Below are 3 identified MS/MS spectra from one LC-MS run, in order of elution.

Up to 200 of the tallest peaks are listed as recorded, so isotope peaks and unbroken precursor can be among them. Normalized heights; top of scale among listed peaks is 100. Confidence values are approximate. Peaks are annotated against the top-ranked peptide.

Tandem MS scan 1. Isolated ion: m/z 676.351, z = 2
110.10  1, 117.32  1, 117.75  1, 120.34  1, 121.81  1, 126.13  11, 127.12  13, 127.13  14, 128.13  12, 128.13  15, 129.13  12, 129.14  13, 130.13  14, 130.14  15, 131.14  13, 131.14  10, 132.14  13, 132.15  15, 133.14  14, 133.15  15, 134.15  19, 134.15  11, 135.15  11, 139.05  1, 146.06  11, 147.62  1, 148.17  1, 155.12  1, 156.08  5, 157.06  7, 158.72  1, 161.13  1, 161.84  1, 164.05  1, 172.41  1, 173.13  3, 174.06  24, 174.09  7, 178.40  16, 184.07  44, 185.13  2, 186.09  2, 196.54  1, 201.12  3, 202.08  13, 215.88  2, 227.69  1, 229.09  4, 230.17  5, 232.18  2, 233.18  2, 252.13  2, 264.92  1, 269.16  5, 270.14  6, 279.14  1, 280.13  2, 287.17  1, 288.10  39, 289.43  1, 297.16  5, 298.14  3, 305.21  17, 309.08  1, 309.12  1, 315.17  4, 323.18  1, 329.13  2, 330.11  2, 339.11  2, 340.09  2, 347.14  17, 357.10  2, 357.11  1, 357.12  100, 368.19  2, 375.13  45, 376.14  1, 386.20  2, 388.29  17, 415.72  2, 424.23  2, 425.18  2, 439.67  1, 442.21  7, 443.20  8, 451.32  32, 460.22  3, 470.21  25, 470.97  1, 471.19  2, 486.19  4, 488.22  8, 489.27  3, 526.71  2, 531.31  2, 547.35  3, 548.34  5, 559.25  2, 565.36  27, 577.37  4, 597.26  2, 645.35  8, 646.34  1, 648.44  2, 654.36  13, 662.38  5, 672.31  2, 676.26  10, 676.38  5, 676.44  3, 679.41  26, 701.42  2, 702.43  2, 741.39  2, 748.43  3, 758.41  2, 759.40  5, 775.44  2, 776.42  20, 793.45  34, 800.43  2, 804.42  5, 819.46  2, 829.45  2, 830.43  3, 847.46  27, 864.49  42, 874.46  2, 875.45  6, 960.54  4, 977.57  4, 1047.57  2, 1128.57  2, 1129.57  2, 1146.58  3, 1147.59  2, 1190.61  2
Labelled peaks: 451.32: y1 +K[+304.2071] | 565.36: y2 +N | 679.41: y3 +N | 793.45: y4 +N | 864.49: y5 +A | 977.57: y6 +L | 174.06: b1 +[+42.0106]-M | 288.10: b2 +N | 375.13: b3 +S | 488.22: b4 +L | 559.25: b5 +A | 547.35: y2-H2O | 548.34: y2-NH3 | 662.38: y3-NH3 | 775.44: y4-H2O | 776.42: y4-NH3 | 847.46: y5-NH3 | 424.23: y5-NH3(2+) | 960.54: y6-NH3 | 1047.57: y7-NH3 | 357.12: b3-H2O | 470.21: b4-H2O | 471.19: b4-NH3 | 146.06: a1 | 347.14: a3 | 460.22: a4 | 173.13: SL-CO internal | 174.09: NS-CO internal | 184.07: NS-H2O internal | 185.13: LA internal | 186.09: AN internal | 201.12: SL internal | 202.08: NS internal | 229.09: NN internal | 297.16: NSL-H2O internal | 315.17: NSL internal | 386.20: NSLA internal | 305.21: tag ion | 126.13: tag reporter | 127.12: tag reporter | 127.13: tag reporter | 128.13: tag reporter | 128.13: tag reporter | 129.13: tag reporter | 129.14: tag reporter | 130.13: tag reporter | 130.14: tag reporter | 131.14: tag reporter | 131.14: tag reporter | 132.14: tag reporter | 132.15: tag reporter | 133.14: tag reporter | 133.15: tag reporter | 134.15: tag reporter | 134.15: tag reporter | 135.15: tag reporter | 376.14: b3 13C
Call: [+42.0106]-MNSLANNNK[+304.2071]
Probability: 0.99
Close rivals: none in contention
Backbone bonds with an ion: 8 of 8 | Source protein: Centromere-binding protein 1 (CBF1, P17106) | Measured neutral mass: 1350.687 Da | Residues whose order the peaks leave open: none

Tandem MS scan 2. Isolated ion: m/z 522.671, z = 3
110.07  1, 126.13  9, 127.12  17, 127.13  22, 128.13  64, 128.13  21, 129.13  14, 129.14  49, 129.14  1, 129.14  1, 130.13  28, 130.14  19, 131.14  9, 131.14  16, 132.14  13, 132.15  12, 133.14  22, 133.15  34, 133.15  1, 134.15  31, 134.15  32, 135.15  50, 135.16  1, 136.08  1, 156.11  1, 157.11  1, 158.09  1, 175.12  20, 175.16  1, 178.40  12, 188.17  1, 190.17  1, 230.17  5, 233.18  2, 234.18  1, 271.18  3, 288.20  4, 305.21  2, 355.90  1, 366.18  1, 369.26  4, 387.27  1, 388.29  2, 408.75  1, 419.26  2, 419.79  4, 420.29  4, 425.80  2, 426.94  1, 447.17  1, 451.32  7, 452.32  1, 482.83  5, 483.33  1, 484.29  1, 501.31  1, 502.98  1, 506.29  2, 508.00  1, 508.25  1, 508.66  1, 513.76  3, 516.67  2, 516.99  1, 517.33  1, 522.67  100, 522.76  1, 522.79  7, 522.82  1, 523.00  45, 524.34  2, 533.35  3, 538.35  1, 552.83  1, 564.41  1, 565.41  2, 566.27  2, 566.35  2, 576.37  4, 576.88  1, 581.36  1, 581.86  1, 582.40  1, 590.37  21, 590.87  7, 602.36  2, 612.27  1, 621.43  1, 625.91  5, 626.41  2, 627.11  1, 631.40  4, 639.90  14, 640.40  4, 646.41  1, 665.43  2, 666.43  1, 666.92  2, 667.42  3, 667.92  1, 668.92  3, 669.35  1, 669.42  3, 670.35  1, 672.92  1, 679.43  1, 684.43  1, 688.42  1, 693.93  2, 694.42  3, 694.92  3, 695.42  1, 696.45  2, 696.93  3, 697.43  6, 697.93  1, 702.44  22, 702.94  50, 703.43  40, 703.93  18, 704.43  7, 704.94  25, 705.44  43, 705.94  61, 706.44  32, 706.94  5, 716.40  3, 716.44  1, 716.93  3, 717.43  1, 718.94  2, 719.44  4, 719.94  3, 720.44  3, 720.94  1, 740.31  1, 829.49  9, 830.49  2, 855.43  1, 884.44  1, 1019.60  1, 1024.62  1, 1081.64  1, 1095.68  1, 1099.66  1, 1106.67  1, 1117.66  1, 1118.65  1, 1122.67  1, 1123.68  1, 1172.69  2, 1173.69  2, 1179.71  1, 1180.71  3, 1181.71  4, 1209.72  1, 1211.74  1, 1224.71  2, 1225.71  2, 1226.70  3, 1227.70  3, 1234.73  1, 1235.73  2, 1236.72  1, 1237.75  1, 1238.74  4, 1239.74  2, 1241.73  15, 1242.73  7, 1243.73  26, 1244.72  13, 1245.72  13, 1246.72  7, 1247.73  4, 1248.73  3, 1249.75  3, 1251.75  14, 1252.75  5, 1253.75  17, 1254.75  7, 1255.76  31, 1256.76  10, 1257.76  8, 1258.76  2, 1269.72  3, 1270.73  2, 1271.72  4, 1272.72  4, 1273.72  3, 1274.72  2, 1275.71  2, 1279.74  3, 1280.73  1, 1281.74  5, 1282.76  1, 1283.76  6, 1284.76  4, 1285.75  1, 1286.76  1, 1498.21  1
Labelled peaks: 175.12: y1 +R | 288.20: y2 +I | 387.27: y3 +V | 501.31: y4 +N | 602.36: y5 +T | 716.40: y6 +N | 829.49: y7 +L | 369.26: b1(2+) +[+304.2071]-K[+304.2071] | 425.80: b2(2+) +L | 482.83: b3(2+) +N | 533.35: b4(2+) +T | 590.37: b5(2+) +N | 639.90: b6(2+) +V | 696.45: b7(2+) +I | 157.11: y1-H2O | 158.09: y1-NH3 | 271.18: y2-NH3 | 484.29: y4-NH3 | 524.34: b4-H2O(2+) | 581.36: b5-H2O(2+) | 516.67: precursor-H2O(3+) | 516.99: precursor-NH3(3+) | 522.67: precursor(3+) | 305.21: tag ion | 126.13: tag reporter | 127.12: tag reporter | 127.13: tag reporter | 128.13: tag reporter | 128.13: tag reporter | 129.13: tag reporter | 129.14: tag reporter | 129.14: tag reporter | 129.14: tag reporter | 130.13: tag reporter | 130.14: tag reporter | 131.14: tag reporter | 131.14: tag reporter | 132.14: tag reporter | 132.15: tag reporter | 133.14: tag reporter | 133.15: tag reporter | 133.15: tag reporter | 134.15: tag reporter | 134.15: tag reporter | 135.15: tag reporter | 135.16: tag reporter | 483.33: b3(2+) 13C | 517.33: precursor-NH3(3+) 13C | 581.86: b5-H2O(2+) 13C | 590.87: b5(2+) 13C | 640.40: b6(2+) 13C | 830.49: y7 13C
Call: [+304.2071]-K[+304.2071]LNTNVIR
Probability: 0.99
Close rivals: none in contention
Backbone bonds with an ion: 7 of 7 | Source protein: 1,3-beta-glucanosyltransferase GAS1 (GAS1, P22146) | Measured neutral mass: 1564.991 Da | Residues whose order the peaks leave open: none

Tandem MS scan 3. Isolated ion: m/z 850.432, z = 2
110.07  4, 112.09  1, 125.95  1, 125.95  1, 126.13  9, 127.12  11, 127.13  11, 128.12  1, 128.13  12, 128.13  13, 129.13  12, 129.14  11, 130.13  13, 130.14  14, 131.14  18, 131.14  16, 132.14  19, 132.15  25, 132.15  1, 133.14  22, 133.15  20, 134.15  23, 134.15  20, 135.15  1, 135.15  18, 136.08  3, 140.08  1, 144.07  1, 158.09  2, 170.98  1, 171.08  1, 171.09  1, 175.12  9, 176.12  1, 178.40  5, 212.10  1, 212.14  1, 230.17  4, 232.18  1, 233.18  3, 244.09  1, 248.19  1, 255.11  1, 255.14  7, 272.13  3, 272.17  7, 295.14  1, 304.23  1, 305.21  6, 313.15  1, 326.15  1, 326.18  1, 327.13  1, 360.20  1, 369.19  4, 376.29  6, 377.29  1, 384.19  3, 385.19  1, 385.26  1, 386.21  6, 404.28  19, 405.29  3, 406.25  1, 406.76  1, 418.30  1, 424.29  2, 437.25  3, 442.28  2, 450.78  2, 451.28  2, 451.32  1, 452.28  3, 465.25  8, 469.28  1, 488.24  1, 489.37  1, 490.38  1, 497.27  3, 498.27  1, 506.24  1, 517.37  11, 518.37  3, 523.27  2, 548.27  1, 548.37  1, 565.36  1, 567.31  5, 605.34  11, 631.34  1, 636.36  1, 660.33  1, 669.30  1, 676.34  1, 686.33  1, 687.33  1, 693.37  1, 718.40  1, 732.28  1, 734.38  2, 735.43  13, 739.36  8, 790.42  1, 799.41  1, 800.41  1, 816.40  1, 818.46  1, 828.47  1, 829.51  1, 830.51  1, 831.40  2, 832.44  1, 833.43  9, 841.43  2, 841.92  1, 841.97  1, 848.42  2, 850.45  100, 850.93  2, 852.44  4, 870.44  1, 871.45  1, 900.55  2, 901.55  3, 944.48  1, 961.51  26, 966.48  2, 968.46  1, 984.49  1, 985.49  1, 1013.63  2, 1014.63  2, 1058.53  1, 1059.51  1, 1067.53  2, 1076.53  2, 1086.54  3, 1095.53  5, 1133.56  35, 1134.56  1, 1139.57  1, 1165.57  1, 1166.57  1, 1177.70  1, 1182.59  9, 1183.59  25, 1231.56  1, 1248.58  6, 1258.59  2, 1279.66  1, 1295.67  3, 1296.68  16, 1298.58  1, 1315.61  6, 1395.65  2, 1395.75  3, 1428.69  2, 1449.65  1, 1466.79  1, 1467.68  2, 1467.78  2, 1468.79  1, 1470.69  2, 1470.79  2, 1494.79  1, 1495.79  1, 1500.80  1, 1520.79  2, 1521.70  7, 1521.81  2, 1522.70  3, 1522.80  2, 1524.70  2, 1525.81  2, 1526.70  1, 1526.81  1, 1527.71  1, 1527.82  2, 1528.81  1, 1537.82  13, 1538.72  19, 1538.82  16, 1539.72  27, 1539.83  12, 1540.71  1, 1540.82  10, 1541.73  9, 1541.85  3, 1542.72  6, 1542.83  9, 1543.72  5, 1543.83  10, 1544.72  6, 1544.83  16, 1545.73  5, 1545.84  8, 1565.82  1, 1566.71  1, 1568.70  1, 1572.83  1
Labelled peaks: 175.12: y1 +R | 272.17: y2 +P | 385.26: y3 +I | 442.28: y4 +G | 605.34: y5 +Y | 734.38: y6 +E | 848.42: y7 +N | 961.51: y8 +L | 1076.53: y9 +D | 1133.56: y10 +G | 1248.58: y11 +D | 452.28: b1 +[+304.2071]-F | 567.31: b2 +D | 739.36: b4 +GD | 852.44: b5 +L | 966.48: b6 +N | 1095.53: b7 +E | 1258.59: b8 +Y | 1315.61: b9 +G | 1428.69: b10 +I | 158.09: y1-NH3 | 255.14: y2-NH3 | 831.40: y7-NH3 | 944.48: y8-NH3 | 1058.53: y9-H2O | 1059.51: y9-NH3 | 1231.56: y11-NH3 | 1298.58: b9-NH3 | 424.29: a1 | 1067.53: a7 | 841.43: precursor-H2O(2+) | 841.92: precursor-NH3(2+) | 112.09: imm R-NH3 | 136.08: imm Y | 305.21: tag ion | 126.13: tag reporter | 127.12: tag reporter | 127.13: tag reporter | 128.12: tag reporter | 128.13: tag reporter | 128.13: tag reporter | 129.13: tag reporter | 129.14: tag reporter | 130.13: tag reporter | 130.14: tag reporter | 131.14: tag reporter | 131.14: tag reporter | 132.14: tag reporter | 132.15: tag reporter | 132.15: tag reporter | 133.14: tag reporter | 133.15: tag reporter | 134.15: tag reporter | 134.15: tag reporter | 135.15: tag reporter | 135.15: tag reporter | 176.12: y1 13C | 1134.56: y10 13C
Call: [+304.2071]-FDGDLNEYGIPR
Probability: 0.99
Close rivals: none in contention
Backbone bonds with an ion: 11 of 11 | Source protein: EH domain-containing and endocytosis protein 1 (EDE1, P34216) | Measured neutral mass: 1698.849 Da | Residues whose order the peaks leave open: none

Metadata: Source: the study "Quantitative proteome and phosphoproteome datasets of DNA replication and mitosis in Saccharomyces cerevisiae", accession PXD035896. The specimen is from Saccharomyces cerevisiae. The study profiles proteome and phosphoproteome changes during S-phase progression and mitotic arrest in budding yeast. Triplicate cultures were synchronized in G1 with alpha factor and released into fresh medium (harvested at 30 and 40 min, early and late S-phase) or into nocodazole (harvested at 90 min, mitotic arrest). Samples were multiplexed with TMT isobaric tags. Cells harvested by centrifugation, rinsed with 20% TCA, digested, TMT-labelled and multiplexed; proteome and phosphopeptide-enriched fractions analysed on Orbitrap Fusion Lumos and Orbitrap Eclipse. Sample conditions: strain: W303; material: cells; genotype: wild type; medium: YEPD (yeast extract, peptone, glucose); method: TMT isobaric labelling. The digesting enzyme was trypsin. Dissociation method: HCD.